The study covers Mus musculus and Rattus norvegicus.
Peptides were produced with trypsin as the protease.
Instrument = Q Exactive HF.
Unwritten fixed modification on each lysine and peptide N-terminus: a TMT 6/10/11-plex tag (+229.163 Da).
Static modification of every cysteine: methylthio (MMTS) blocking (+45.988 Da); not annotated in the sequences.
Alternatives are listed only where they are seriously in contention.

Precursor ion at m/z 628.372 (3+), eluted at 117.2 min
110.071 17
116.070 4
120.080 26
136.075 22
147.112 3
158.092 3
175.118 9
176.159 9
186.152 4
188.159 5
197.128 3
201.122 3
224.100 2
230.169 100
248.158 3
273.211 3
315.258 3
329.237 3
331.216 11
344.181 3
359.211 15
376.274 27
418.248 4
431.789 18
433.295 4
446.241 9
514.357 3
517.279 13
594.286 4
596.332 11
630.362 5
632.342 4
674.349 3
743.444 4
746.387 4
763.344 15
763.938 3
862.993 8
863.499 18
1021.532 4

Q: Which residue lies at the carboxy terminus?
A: Lysine (K).

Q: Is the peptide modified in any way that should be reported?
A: None to report.

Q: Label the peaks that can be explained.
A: [(136.075, "Y immonium"), (230.169, "whole tag"), (331.216, "a1"), (359.211, "b1"), (376.274, "y1"), (418.248, "a2"), (431.789, "y3++"), (446.241, "b2"), (517.279, "b3"), (630.362, "b4"), (743.444, "b5"), (1021.532, "b7")]

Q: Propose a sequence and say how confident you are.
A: ESALLYDKEK (very strong)